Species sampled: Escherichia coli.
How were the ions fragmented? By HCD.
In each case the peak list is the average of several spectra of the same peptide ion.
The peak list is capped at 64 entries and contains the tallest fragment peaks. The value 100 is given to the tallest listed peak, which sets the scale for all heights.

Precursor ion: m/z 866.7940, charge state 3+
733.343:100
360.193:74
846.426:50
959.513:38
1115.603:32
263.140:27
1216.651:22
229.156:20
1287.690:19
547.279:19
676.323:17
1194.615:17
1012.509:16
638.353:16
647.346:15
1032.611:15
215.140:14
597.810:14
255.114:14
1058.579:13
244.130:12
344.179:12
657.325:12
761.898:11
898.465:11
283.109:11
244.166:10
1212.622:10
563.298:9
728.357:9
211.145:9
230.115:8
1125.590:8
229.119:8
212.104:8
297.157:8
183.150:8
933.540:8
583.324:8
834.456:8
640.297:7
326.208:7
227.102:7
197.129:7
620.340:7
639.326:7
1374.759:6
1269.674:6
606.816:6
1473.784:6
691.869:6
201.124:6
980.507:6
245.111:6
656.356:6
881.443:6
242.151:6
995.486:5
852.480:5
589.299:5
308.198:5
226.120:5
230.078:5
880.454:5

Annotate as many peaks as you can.
201.124: a2, 212.104: int ATG-H2O, 229.119: b2, 230.115: int ATG, 242.151: int AGL, 547.279: y3, 640.297: b7-NH3, 657.325: b7, 676.323: y4, 728.357: b8, 733.343: y5, 846.426: y6, 880.454: b10-H2O, 881.443: b10-NH3, 898.465: b10, 959.513: y7, 995.486: b11-NH3, 1012.509: b11, 1058.579: y8, 1115.603: y9, 1125.590: b12, 1194.615: b13-H2O, 1212.622: b13, 1216.651: y10, 1269.674: y11-H2O, 1287.690: y11, 1473.784: y13

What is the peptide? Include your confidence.
- IDGTGNVAGLNISVATGVLLGEWWR	near certain

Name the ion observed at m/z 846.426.
At m/z 846.426: y6, corresponding to the last 6 residues (LGEWWR), charge 1+.

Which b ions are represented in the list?
b2, b7, b8, b10, b11, b12 and b13.